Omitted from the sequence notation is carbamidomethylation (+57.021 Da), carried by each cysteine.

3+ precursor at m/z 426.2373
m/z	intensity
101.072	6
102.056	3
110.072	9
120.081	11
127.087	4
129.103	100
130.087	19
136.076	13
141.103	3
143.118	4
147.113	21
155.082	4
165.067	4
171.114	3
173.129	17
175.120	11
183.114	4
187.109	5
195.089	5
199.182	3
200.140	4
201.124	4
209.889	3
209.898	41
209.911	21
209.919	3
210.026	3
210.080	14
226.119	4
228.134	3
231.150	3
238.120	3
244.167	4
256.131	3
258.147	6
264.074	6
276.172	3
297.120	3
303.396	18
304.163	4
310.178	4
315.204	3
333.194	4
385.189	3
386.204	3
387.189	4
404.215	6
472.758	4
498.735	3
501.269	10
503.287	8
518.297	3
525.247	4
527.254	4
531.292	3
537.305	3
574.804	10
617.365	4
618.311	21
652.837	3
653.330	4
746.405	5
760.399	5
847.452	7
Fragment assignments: y(1)-H2O at 129.10, y(1) at 147.11, y(5) at 618.31, y(1)-NH3 at 130.09, F immonium at 120.08, y(10) 2+ at 574.80, y(4) at 503.29, y(7) at 847.45, y(2)-H2O at 258.15, Q immonium at 101.07, y(3) at 404.22, y(6) at 746.41, y(8) 2+ at 472.76, b(3) at 333.19, y(3)-NH3 at 387.19, internal-GPT-H2O at 238.12, b(2) at 276.17, internal-GPT at 256.13, E immonium at 102.06, y(3)-H2O at 386.20, b(5) at 531.29
Best match: KFGPTKDVQEK
Assignment confidence: 0.99
Modified residues: none
Chemical formula: C57H93N15O18
Precursor error: +6.1 ppm
Share of listed intensity explained: 47%
Backbone bonds with an ion: 9 of 10
From protein: Aspartyl-tRNA synthetase, mitochondrial, isoform D (AspRS-m, M9PDL2)
Species: Drosophila melanogaster
Observed mass: 1275.690 Da
Order not fixed by the main ion series: Q9-E10

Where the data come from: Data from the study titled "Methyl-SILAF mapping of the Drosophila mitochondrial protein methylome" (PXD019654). The sample was prepared from Drosophila melanogaster. Enzyme used for proteolysis: trypsin. Fragmentation type: HCD.